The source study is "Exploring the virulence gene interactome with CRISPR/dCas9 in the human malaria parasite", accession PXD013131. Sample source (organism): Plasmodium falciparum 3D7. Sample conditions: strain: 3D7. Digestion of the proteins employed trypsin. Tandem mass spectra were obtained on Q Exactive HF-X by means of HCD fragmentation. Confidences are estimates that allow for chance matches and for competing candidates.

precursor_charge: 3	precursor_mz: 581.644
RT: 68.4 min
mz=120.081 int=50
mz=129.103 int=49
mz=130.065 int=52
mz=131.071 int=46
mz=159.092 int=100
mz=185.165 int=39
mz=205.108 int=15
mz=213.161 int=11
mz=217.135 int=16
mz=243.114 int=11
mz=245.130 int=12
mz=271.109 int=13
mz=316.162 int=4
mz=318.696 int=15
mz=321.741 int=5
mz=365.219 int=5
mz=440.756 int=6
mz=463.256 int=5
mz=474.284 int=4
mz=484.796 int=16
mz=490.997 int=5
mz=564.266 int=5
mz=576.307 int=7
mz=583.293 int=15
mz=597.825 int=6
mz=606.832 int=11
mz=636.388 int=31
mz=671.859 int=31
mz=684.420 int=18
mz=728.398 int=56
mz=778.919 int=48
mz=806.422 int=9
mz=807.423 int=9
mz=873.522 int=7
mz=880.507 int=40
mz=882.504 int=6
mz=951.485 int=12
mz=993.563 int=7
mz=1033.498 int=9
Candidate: WTLMNEQRPIWLR (99%)
PTMs: none
Calculated monoisotopic mass: 1741.9086 Da
Share of listed intensity explained: 35%
Bond coverage: 6 of 12
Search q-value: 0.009
Protein: Endoplasmin, putative (PF3D7_1222300, Q8I0V4)
Taxon: Plasmodium falciparum
Precursor neutral mass: 1741.910 Da
Marked peaks:
159.092 imm W
474.284 y3
484.796 y7(2+)
597.825 y9-NH3(2+)
671.859 y10(2+)
684.420 y5
728.398 y11(2+)
778.919 y12(2+)